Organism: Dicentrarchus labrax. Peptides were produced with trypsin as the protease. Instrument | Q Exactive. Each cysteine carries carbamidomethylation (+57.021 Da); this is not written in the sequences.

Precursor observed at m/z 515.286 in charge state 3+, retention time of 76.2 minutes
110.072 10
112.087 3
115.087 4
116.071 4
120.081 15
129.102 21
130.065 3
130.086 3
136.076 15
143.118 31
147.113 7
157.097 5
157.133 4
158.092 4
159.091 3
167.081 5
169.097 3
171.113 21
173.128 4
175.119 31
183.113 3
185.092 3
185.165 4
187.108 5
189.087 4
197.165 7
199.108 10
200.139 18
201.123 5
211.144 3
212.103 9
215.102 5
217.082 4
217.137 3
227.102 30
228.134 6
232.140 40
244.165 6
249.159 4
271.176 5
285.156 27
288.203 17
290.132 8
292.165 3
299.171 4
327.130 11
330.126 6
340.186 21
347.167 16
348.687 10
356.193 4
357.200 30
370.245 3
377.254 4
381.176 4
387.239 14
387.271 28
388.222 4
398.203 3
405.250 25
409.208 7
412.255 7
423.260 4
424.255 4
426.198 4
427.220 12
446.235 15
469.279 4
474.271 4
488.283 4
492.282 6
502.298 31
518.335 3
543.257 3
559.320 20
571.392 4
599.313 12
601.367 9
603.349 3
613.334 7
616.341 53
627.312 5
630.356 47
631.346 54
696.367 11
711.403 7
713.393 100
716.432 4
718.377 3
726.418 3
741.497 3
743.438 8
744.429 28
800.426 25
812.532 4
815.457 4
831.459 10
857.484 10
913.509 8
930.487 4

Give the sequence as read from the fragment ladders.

The precursor, m/z 515.286 with charge state 3+, has neutral mass 1542.836 Da.

y-ion ladder, read starting at the C-terminus, from H2O plus a proton (19.018):
y1 175.119: +156.101 = R
y2 288.203: +113.084 = L/I
y3 387.271: +99.068 = V
y5 616.341: +229.070 = maybe D + N; order not shown
y6 713.393: +97.052 = P
y7 800.426: +87.033 = S
y8 913.509: +113.083 = L/I
Step from the final y ion to the whole peptide (MH+): 630.33 = unidentified residues

b series, N-terminal residue first, counted from a proton (1.007):
b2 292.165: +291.158 = maybe K + Y; order not shown
b3 405.250: +113.085 = L/I
b4 502.298: +97.048 = P
b5 631.346: +129.048 = E
b6 744.429: +113.083 = L/I
b7 831.459: +87.030 = S

Combined: <gap 291.158>LPELSP<gap 229.070>VLR. These steps give only the mass of each gap. L is written for L/I.

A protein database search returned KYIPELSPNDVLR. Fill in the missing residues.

- KY: calculated 291.158, observed 291.158
- ND: calculated 229.070, observed 229.070
Whole peptide: calculated 1542.841 Da, measured 1542.836.

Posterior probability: 99%
Interpreted peaks: 713.393 is y6, 631.346 is b5, 616.341 is y5, 502.298 is b4, 175.119 is y1, 357.200 is y6²⁺, 227.102 is internal-PE, 387.271 is y3, 744.429 is b6, 405.250 is b3, 800.426 is y7, 340.186 is internal-IPE, 288.203 is y2, 136.076 is imm(Y), 387.239 is b3-H2O, 427.220 is internal-PELS, 599.313 is y5-NH3, 327.130 is internal-PND, 696.367 is y6-NH3, 831.459 is b7, 348.687 is y6-NH3²⁺, 199.108 is internal-PE-CO, 212.103 is internal-PN, 913.509 is y8, 613.334 is b5-H2O, 167.081 is internal-SP-H2O, 271.176 is y2-NH3, 157.097 is internal-SP-CO, 201.123 is internal-LS, 215.102 is internal-DV, 187.108 is internal-DV-CO, 377.254 is a3, 426.198 is internal-PNDV, 173.128 is internal-LS-CO, 716.432 is a6, 158.092 is y1-NH3, 388.222 is b3-NH3, 726.418 is b6-H2O, 603.349 is a5, 370.245 is y3-NH3, 183.113 is internal-LS-H2O, 211.144 is internal-IP, 185.092 is internal-SP, 292.165 is b2, 112.087 is imm(R-NH3)